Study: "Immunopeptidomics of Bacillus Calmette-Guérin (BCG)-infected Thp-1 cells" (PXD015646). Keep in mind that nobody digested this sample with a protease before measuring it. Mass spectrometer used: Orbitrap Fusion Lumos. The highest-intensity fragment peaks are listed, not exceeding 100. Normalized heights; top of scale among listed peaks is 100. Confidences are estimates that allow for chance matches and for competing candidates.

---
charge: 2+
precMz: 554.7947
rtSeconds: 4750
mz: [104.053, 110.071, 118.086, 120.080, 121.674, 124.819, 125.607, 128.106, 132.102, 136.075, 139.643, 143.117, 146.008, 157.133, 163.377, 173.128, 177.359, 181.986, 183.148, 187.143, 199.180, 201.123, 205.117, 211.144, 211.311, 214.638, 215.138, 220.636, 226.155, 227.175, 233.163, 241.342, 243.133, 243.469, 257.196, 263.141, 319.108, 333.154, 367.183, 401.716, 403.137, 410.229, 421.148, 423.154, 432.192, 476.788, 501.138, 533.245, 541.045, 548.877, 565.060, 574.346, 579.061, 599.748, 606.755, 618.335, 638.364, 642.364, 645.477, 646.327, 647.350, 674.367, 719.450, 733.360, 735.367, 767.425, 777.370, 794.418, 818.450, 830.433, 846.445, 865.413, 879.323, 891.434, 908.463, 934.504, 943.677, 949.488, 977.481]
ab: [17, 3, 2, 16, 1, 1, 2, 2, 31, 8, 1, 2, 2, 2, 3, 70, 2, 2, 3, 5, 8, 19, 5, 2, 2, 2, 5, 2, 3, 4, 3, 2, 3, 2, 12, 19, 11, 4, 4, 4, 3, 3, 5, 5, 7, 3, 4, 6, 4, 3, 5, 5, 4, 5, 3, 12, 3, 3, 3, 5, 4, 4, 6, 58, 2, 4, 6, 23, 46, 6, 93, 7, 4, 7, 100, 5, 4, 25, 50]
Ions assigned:
- Imm-M, 104.053
- Imm-F, 120.080
- y1, 132.102
- a2, 173.128
- b2, 201.123
- y2, 263.141
- b6++, 367.183
- int NFRD, 533.245
- b5, 618.335
- y5, 647.350
- b6, 733.360
- y6, 794.418
- a7, 818.450
- b7, 846.445
- y7-NH3, 891.434
- y7, 908.463
- a8, 949.488
- b8, 977.481
Candidates, best first:
- SLNFRDIML	0.99
PTMs: none
Explained intensity: 72%
Bond coverage: 7 of 8
Source protein: Fatty acid synthase (FASN, P49327)
Protein positions: 1570-1578
Observed mass: 1107.575 Da
Stretches of unproven order: S1-L2